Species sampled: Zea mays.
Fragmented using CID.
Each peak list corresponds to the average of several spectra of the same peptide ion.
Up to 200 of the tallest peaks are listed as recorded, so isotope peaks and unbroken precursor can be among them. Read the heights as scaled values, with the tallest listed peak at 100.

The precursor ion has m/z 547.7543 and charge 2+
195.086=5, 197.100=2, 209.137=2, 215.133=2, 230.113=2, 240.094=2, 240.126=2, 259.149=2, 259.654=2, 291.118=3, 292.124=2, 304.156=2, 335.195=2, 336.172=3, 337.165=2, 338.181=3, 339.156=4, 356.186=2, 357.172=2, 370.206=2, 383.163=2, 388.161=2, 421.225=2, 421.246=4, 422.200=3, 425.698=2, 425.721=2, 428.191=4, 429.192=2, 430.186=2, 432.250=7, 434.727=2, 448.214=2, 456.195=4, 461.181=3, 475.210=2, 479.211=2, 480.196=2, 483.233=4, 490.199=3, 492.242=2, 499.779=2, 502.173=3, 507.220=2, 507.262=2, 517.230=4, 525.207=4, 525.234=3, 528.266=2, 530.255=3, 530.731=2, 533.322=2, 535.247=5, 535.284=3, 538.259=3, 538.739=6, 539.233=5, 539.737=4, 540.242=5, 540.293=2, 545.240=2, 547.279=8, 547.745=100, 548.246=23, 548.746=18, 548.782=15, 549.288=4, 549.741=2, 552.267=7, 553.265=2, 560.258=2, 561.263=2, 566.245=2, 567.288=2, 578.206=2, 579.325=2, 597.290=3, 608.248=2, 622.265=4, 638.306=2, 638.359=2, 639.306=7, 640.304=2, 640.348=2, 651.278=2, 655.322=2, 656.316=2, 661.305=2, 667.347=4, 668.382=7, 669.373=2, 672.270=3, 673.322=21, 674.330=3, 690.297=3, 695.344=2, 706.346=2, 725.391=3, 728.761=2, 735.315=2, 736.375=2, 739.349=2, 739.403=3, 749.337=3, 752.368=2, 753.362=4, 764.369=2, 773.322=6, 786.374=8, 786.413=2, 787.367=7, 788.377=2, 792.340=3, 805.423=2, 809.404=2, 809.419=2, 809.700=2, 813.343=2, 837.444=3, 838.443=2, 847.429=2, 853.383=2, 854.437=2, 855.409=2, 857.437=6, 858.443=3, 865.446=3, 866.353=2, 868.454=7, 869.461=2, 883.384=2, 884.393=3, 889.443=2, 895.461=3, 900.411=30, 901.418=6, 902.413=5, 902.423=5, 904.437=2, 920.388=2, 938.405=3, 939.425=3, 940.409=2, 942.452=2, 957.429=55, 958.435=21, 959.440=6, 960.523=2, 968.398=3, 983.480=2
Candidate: HGNFSFTER, confident
Elemental formula: C48H67N15O15 | Calculated monoisotopic mass: 1093.4941 Da | Intensity explained: 55% | Backbone bonds with an ion: 8 of 8 | Order not shown by the fragments: none
Fragment matches:
547.745	parent++
957.429	y8
900.411	y7
548.246	parent++ M+1
958.435	y8 M+1
548.746	parent++ M+2
786.374	y6
787.367	y6 M+1
552.267	y4
639.306	y5
538.739	parent-H2O++
959.440	y8 M+2
901.418	y7 M+1
773.322	b7-H2O
902.423	y7 M+2
540.242	parent-NH3++ M+2
535.247	y4-NH3
195.086	b2
902.413	y7 M+2
539.233	parent-NH3++
525.207	b5-H2O
456.195	b4
539.737	parent-NH3++ M+1
622.265	y5-NH3
291.118	b3-H2O
672.270	b6-H2O
690.297	b6
939.425	y8-H2O
553.265	y4 M+1
640.304	y5 M+1
304.156	y2
940.409	y8-NH3
920.388	b8
883.384	y7-NH3
479.211	y8++
788.377	y6 M+2